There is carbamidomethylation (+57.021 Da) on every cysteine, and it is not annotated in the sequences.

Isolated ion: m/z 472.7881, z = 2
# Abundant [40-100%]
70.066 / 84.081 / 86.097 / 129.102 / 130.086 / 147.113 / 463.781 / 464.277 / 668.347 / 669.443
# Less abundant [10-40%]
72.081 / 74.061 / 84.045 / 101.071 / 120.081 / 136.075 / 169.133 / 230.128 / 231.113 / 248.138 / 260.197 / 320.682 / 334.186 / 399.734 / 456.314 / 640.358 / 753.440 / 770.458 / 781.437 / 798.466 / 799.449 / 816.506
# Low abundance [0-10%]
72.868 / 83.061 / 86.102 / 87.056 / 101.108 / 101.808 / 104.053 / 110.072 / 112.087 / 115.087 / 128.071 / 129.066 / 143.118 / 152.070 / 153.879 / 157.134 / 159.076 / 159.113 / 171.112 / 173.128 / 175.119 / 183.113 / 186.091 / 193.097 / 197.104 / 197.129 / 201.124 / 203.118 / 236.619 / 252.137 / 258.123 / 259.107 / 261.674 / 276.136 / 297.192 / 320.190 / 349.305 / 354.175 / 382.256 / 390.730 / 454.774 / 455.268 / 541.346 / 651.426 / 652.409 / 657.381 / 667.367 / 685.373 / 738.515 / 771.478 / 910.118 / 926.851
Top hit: QFGRPVLK
Match probability: 0.90
Modified residues: none; Calculated monoisotopic mass: 943.5603 Da; Bonds covered: 5 of 7; From protein: Acyl-CoA dehydrogenase, C-terminal domain protein (HMP0721_1528, E6MHP3); Position in protein: 269-276; Organism: Pseudoramibacter alactolyticus; Order taken from the database: G3-R4, P5-V6
What each peak is: 147.11 [y1], 129.10 [y1-H2O], 84.08 [immonium K-NH3], 86.10 [immonium L/I], 130.09 [y1-NH3], 463.78 [prec-H2O++], 464.28 [prec-NH3++], 669.44 [y6], 668.35 [b6-NH3], 70.07 [immonium P], 781.44 [b7-NH3], 101.07 [a1], 72.08 [immonium V], 169.13 [internal PV-CO], 120.08 [immonium F], 260.20 [y2], 248.14 [a2], 84.05 [immonium Q-NH3], 816.51 [y7], 798.47 [b7], 399.73 [b7++], 456.31 [y4], 334.19 [b6-H2O++], 197.13 [internal PV], 258.12 [b2-H2O], 390.73 [b7-H2O++], 685.37 [b6], 101.11 [immonium K], 667.37 [b6-H2O], 657.38 [a6], 259.11 [b2-NH3], 112.09 [immonium R-NH3], 652.41 [y6-NH3], 236.62 [b4-NH3++], 276.14 [b2]

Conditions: The study's record names Anaerostipes caccae and Pseudoramibacter alactolyticus. Recorded for this sample: material: cells; time: mid-exponential phase. Protein cleavage by trypsin. The mass spectrometer used was Q Exactive, with HCD as the fragmentation method.